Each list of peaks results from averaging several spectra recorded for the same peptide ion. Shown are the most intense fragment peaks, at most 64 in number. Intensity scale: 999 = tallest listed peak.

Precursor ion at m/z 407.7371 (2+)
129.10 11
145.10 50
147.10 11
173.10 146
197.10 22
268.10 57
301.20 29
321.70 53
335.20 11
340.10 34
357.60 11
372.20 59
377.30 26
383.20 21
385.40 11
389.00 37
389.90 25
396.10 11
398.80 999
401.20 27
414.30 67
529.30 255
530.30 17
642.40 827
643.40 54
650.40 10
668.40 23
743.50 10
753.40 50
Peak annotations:
147.10	y1 +K
414.30	y4 +PVA
529.30	y5 +D
642.40	y6 +I
321.70	y6++
372.20	y7++ +T
173.10	b2 +AT
401.20	b4 +ID
668.40	b7 +PVA
129.10	y1-H2O
268.10	b3-H2O
383.20	b4-H2O
650.40	b7-H2O
145.10	a2
398.80	parent-H2O++
530.30	y5 M+1
643.40	y6 M+1
Likeliest peptide: ATIDPVAK
Estimated confidence: confident
Calculated mass: 813.4596 Da; Bond coverage: 5 of 7

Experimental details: The specimen is from Schizosaccharomyces pombe. MS2 fragmentation method: CID. Fragment m/z values are accurate only to about 0.5.